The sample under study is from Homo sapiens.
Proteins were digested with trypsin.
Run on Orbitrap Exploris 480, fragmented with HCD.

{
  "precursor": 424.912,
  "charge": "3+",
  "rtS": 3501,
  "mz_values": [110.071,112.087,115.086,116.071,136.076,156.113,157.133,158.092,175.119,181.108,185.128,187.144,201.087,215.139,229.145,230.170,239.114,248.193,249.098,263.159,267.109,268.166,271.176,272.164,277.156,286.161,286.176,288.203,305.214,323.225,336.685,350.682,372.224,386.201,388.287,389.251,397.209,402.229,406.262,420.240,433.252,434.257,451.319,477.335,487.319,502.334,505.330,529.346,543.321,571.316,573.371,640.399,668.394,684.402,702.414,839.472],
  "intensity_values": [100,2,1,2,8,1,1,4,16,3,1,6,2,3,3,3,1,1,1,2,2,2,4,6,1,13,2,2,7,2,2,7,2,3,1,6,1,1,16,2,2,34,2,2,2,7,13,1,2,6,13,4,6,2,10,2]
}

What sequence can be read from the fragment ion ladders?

Neutral precursor mass: 1271.714 Da, from m/z 424.912 at charge 3+.

Stepping through the y ions from the C-terminus, beginning from water plus a proton (19.018):
y1 175.119: +156.101 = R
y2 288.203: +113.084 = L/I
y3 389.251: +101.048 = T
y4 502.334: +113.083 = L/I
y5 573.371: +71.037 = A
y6 702.414: +129.043 = E
y7 839.472: +137.058 = H
Subtracting the last y ion from MH+: 433.25 = E with the terminal +304.21

From the N-terminus, the b series, with one proton (1.007) as its origin:
b1 434.257: +433.250 = E with the terminal +304.21
b2 571.316: +137.059 = H

The spectrum is assigned to (+304.21)-EHEALTIR, calculated mass 1271.716 Da. Caveat: nothing in these steps tells L from I.

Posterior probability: 99%
Peak identities: 175.119 (y1 +R); 288.203 (y2 +I); 389.251 (y3 +T); 502.334 (y4 +L); 573.371 (y5 +A); 702.414 (y6 +E); 839.472 (y7 +H); 420.240 (y7++); 434.257 (b1 +(+304.21)-E); 571.316 (b2 +H); 286.161 (b2++); 350.682 (b3++ +E); 386.201 (b4++ +A); 158.092 (y1-NH3); 271.176 (y2-NH3); 372.224 (y3-NH3); 684.402 (y6-H2O); 277.156 (b2-H2O++); 406.262 (a1); 543.321 (a2); 157.133 (internal AL-CO); 185.128 (internal AL); 187.144 (internal LT-CO); 201.087 (internal EA); 215.139 (internal LT); 239.114 (internal HE-CO); 249.098 (internal HE-H2O); 267.109 (internal HE); 268.166 (internal ALT-H2O); 286.176 (internal ALT); 110.071 (imm. H); 112.087 (imm. R-NH3); 305.214 (whole tag)